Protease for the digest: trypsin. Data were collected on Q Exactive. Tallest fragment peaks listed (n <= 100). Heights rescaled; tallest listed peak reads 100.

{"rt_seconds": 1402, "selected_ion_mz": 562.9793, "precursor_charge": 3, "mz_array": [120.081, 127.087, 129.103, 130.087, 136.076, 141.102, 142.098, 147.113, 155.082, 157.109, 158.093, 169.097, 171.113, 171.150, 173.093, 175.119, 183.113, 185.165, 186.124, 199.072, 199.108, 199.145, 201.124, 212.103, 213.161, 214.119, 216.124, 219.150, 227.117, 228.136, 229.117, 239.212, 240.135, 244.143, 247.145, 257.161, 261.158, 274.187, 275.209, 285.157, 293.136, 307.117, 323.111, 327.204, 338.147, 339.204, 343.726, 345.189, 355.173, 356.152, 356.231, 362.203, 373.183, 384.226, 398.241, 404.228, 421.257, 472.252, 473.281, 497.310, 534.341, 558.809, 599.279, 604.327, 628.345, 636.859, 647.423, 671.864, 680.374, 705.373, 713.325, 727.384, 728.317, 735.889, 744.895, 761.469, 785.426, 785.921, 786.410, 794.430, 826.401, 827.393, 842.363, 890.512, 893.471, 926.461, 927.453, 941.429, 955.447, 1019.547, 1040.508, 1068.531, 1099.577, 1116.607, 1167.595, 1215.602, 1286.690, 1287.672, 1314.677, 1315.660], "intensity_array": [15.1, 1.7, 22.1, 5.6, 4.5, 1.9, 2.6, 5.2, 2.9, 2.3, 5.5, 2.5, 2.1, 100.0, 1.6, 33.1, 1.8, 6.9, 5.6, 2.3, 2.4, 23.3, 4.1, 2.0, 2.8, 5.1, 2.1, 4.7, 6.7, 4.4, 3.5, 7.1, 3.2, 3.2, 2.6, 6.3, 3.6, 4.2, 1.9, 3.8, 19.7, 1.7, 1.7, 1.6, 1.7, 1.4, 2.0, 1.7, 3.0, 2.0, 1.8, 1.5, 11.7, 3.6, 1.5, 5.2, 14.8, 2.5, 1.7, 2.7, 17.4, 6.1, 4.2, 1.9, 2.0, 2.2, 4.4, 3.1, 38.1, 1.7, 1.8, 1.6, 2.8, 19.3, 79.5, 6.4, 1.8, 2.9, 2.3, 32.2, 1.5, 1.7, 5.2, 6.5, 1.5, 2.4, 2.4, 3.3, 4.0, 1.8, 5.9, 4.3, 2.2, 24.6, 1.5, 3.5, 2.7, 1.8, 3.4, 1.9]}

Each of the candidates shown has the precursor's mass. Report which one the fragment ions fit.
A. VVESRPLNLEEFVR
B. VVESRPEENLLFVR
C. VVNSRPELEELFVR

(B)

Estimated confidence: 0.99
Fragment annotation: 175.119 y1; 274.187 y2; 421.257 y3; 534.341 y4; 647.423 y5; 761.469 y6; 890.512 y7; 1019.547 y8; 1116.607 y9; 558.809 y9++; 636.859 y10++; 680.374 y11++; 744.895 y12++; 794.430 y13++; 199.145 b2; 926.461 b8; 1040.508 b9; 157.109 y1-H2O; 158.093 y1-NH3; 257.161 y2-NH3; 404.228 y3-NH3; 1099.577 y9-NH3; 628.345 y10-NH3++; 671.864 y11-NH3++; 735.889 y12-H2O++; 785.426 y13-H2O++; 785.921 y13-NH3++; 171.150 a2; 201.124 int VE-CO; 219.150 int FV-CO; 228.136 int NL; 229.117 int VE; 244.143 int SR; 247.145 int FV; 261.158 int LF; 355.173 int ESR-H2O; 373.183 int ESR; 472.252 int VESR; 120.081 imm. F